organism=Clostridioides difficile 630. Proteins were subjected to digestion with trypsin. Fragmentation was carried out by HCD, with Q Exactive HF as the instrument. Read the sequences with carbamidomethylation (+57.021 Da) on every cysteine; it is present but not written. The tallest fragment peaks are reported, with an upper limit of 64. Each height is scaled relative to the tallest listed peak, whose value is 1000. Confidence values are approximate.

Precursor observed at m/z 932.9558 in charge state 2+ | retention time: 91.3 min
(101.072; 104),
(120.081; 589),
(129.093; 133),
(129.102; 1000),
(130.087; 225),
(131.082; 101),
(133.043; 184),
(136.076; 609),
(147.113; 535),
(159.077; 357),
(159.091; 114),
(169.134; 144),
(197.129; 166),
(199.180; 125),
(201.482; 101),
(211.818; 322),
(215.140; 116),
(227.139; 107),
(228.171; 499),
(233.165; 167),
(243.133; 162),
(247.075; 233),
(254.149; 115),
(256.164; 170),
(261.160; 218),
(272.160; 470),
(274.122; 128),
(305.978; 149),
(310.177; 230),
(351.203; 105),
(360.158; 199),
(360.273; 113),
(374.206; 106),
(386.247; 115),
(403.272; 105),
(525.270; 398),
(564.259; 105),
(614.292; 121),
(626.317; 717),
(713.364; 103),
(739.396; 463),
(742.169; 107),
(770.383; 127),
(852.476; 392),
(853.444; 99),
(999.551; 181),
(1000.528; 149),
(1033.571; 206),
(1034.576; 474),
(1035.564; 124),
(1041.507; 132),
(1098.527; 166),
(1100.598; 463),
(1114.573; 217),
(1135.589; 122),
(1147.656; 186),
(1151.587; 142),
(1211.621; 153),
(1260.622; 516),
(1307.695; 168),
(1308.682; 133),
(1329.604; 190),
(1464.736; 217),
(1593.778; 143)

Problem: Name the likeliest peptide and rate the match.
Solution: {"SAIEGFCTFLITSQYK": "90%"}

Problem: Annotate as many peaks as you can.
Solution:
y1 147.113
y2 310.177
y4 525.270
y5 626.317
y6 739.396
y7 852.476
y8 999.551
y9 1100.598
y10 1260.622
y12 1464.736
y13 1593.778
b2 159.077
b3 272.160
y1-H2O 129.102
y1-NH3 130.087
b3-H2O 254.149
a2 131.082
int(IT-H2O) 197.129
int(IT) 215.140
int(FL-CO) 233.165
int(IE) 243.133
int(FL) 261.160
imm. Q 101.072
imm. F 120.081
imm. C(cam) 133.043
imm. Y 136.076